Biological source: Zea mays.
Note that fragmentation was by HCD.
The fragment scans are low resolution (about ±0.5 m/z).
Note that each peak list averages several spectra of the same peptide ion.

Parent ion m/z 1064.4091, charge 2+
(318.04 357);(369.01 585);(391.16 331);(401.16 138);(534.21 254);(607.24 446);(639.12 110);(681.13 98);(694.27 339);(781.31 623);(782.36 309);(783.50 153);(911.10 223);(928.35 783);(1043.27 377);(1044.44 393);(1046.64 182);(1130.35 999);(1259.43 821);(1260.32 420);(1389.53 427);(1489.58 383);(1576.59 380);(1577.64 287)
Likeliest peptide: DDSSFSTEESDFSSSETDR
Chance of being right: 99%
Not ruled out: none found
Modifications: none
Elemental formula: C84H122N22O43
Intensity explained: 77%
Residues whose order the peaks leave open: D1-S3, S4-F5, T7-E8, S15-E16, T17-R19
Fragment matches: 318.04 (b3) | 391.16 (y3) | 534.21 (b5-18) | 607.24 (y5) | 639.12 (b6) | 694.27 (y6) | 781.31 (y7) | 782.36 (y7 13C) | 928.35 (y8) | 1043.27 (y9) | 1130.35 (y10) | 1259.43 (y11) | 1260.32 (y11 13C) | 1489.58 (y13) | 1576.59 (y14) | 1577.64 (y14 13C)